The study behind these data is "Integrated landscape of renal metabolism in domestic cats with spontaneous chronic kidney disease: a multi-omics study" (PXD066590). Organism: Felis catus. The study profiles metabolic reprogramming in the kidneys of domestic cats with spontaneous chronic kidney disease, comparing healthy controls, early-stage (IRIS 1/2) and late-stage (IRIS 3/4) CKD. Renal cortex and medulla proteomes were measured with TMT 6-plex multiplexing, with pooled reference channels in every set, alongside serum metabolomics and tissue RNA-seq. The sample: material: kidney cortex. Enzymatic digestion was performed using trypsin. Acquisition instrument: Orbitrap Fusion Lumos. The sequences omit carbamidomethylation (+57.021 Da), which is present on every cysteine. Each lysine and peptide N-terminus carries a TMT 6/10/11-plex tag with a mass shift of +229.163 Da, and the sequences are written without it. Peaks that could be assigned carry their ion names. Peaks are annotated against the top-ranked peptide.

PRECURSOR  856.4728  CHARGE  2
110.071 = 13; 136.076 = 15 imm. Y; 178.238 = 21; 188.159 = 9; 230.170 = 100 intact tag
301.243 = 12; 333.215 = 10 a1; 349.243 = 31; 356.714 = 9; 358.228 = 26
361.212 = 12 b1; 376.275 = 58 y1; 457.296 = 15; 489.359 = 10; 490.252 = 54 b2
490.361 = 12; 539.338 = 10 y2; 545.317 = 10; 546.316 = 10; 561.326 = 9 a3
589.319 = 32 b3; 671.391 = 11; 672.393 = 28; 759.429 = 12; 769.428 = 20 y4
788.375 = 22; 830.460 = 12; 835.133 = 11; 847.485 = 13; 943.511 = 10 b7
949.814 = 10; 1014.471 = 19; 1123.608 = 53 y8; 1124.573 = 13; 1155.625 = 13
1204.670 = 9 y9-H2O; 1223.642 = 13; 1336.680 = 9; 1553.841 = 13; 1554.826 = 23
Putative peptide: MEVPGSITEYK, probability 99%
Modified residues: only the fixed ones
Calculated monoisotopic mass: 1710.9268 Da
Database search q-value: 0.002
Taxon: Felis catus
Precursor neutral mass: 1710.931 Da
Order taken from the database: P4-I7, T8-E9